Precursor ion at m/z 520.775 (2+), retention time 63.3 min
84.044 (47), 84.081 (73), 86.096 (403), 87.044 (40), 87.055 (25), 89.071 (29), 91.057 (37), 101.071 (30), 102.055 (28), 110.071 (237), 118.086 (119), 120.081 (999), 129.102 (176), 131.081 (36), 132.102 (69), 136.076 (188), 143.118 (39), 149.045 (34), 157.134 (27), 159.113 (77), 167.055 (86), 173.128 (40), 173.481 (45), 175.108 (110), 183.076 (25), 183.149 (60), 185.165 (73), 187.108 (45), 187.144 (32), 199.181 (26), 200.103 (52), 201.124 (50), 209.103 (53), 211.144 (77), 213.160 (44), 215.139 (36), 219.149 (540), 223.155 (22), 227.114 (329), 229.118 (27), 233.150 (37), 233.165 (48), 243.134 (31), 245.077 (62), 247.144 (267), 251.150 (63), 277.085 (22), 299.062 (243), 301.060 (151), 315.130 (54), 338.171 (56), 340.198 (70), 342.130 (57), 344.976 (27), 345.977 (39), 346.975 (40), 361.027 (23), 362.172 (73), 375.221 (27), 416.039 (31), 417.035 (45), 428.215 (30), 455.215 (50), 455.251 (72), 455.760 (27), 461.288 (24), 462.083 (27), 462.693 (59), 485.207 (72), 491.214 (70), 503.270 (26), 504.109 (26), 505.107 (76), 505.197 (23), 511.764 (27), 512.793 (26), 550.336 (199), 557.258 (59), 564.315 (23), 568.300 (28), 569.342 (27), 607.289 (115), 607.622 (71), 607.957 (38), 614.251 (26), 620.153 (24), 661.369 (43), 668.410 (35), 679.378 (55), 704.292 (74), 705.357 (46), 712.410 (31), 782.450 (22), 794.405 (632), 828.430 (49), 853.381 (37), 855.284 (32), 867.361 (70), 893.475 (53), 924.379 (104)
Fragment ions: 227.114 y2, 340.198 y3, 550.336 y5, 679.378 y6, 794.405 y7, 893.475 y8, 247.144 b2, 362.172 b3, 491.214 b4, 209.103 y2-H2O, 661.369 y6-H2O, 219.149 a2, 511.764 parent-H2O(2+), 183.149 PL-CO internal, 211.144 PL internal, 223.155 IH-CO internal, 245.077 DE internal, 251.150 IH internal, 342.130 DEP internal, 455.215 DEPL internal, 461.288 PLIH internal, 84.044 immonium E-H2O, 86.096 immonium L/I, 102.055 immonium E, 110.071 immonium H, 120.081 immonium F
Assignment: FVDEPLIHA (high, 99%)
Calculated monoisotopic mass: 1039.5338 Da | Intensity explained: 54% | Bonds covered: 6 of 8 | Organism: Homo sapiens | Neutral mass: 1039.535 Da
Another precursor seems to contribute: AQDLEM[+15.9949]YGV, charge 2, m/z 521.23; its peaks: 118.086 y1, 175.108 y2, 200.103 b2, 315.130 b3, 338.171 y3, 428.215 b4, 485.207 y4, 557.258 b5, 614.251 y5, 704.292 b6, 867.361 b7, 924.379 b8

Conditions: The material is from Homo sapiens. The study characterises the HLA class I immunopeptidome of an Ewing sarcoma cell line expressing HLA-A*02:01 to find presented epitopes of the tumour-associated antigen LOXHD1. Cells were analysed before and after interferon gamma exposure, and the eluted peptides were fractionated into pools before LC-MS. Sample details: run type: fraction series; strain: SK-N-MC expressing HLA-A*02:01; material: cells; health: Ewing sarcoma; treatment: interferon gamma; dose: 100 IU/mL; time: 24 h; extract: HLA class I peptides (bb7.2 immunoprecipitation); fraction: 10. The workflow contained no protease digestion step. The instrument was Orbitrap Fusion, and the fragmentation method was HCD.